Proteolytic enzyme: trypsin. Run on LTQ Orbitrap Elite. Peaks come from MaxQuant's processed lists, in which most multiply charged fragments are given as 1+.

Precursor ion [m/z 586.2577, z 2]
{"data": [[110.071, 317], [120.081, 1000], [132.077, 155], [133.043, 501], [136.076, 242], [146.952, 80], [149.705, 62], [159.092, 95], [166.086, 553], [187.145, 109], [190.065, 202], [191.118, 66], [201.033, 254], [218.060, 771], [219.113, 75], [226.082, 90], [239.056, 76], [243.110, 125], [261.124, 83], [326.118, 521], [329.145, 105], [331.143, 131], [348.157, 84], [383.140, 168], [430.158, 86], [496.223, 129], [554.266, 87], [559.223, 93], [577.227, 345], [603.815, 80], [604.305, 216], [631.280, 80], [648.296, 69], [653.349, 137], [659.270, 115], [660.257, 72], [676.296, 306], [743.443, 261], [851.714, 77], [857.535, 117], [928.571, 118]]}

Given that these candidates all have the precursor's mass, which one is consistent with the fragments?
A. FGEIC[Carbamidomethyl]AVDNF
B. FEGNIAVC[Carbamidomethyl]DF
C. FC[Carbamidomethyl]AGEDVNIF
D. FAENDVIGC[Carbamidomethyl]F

FAENDVIGC[Carbamidomethyl]F, listed as D.

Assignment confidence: 99%
Annotation: 120.081 (F immonium) | 133.043 (C(cam) immonium) | 166.086 (y1) | 190.065 (internal-GC[Carbamidomethyl]-CO) | 191.118 (a2) | 218.060 (internal-GC[Carbamidomethyl]) | 219.113 (b2) | 326.118 (y2) | 329.145 (internal-NDV) | 331.143 (internal-IGC[Carbamidomethyl]) | 348.157 (b3) | 383.140 (y3) | 430.158 (internal-AEND) | 496.223 (y4) | 577.227 (b5) | 659.270 (b6-NH3) | 676.296 (b6)